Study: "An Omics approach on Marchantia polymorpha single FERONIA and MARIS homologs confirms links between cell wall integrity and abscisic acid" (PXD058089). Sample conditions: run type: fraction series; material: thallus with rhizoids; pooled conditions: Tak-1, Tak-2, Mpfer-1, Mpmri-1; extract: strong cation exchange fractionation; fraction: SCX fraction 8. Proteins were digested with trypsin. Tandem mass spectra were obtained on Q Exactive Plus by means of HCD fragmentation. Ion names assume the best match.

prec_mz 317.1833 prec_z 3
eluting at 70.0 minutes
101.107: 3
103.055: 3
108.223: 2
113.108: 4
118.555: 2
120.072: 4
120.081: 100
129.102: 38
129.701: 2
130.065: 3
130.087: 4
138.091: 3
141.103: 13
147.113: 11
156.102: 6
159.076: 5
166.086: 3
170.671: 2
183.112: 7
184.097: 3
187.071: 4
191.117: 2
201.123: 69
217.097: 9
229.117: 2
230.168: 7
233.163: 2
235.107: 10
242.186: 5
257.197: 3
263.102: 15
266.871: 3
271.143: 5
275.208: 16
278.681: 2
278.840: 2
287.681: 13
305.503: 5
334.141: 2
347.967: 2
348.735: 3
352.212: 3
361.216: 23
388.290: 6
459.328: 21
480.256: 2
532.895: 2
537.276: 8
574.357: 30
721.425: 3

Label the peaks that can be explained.
ion	m/z
y1	147.113
y2	275.208
y3	388.290
y4	459.328
y4++	230.168
y5	574.357
y5++	287.681
y6	721.425
y6++	361.216
y7+++	278.840
b2	229.117
y1-H2O	129.102
y1-NH3	130.087
y2-H2O	257.197
y6-H2O++	352.212
a2	201.123
internal-DA-CO	159.076
internal-DA	187.071
internal-FD-CO	235.107
internal-LK	242.186
internal-FD	263.102
internal-FDA	334.141
imm. K	101.107
imm. F	120.081

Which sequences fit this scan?
1) DLFDALKK - secure, 99%